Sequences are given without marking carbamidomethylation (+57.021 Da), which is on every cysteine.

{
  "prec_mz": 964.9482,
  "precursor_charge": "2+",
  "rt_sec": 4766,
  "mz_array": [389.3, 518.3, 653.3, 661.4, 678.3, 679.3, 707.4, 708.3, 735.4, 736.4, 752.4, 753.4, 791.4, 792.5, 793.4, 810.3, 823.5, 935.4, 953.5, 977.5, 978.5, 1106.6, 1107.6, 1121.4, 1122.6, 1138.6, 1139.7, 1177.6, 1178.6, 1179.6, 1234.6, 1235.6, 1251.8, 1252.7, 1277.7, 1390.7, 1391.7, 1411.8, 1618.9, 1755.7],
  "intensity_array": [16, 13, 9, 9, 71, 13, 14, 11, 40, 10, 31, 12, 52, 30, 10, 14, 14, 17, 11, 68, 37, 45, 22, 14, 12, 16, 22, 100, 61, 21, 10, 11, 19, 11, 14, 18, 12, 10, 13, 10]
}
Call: YFLDNVAEWICEVDR
Match probability: 99%
PTMs: only the fixed ones | Chemical formula: C87H125N21O27S | Share of listed intensity explained: 83% | Neutral mass: 1927.882 Da
Assigned peaks: y3+ at 389.3, y4+ at 518.3, y5+ at 678.3, y6+ at 791.4, y7+ at 977.5, y8+ at 1106.6, y9+ at 1177.6, y11+ at 1390.7, y13+ at 1618.9, y13++ at 810.3, b5+ at 653.3, b6+ at 752.4, b7+ at 823.5, b9+ at 1138.6, b10+ at 1251.8, b11+ at 1411.8, y5-NH3+ at 661.4, b6-NH3+ at 735.4, b8-NH3+ at 935.4, b10-NH3+ at 1234.6, y5+ M+1 at 679.3, b6-NH3+ M+1 at 736.4, y6+ M+1 at 792.5, y7+ M+1 at 978.5, y8+ M+1 at 1107.6, y9+ M+1 at 1178.6, b10+ M+1 at 1252.7, y11+ M+1 at 1391.7

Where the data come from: The sample originates from Cutibacterium granulosum DSM 20700. Protein cleavage by trypsin. Mass spectrometer: Orbitrap Fusion Lumos. Fragmentation method: CID. Low-resolution MS/MS; allow 0.5 m/z on fragment masses.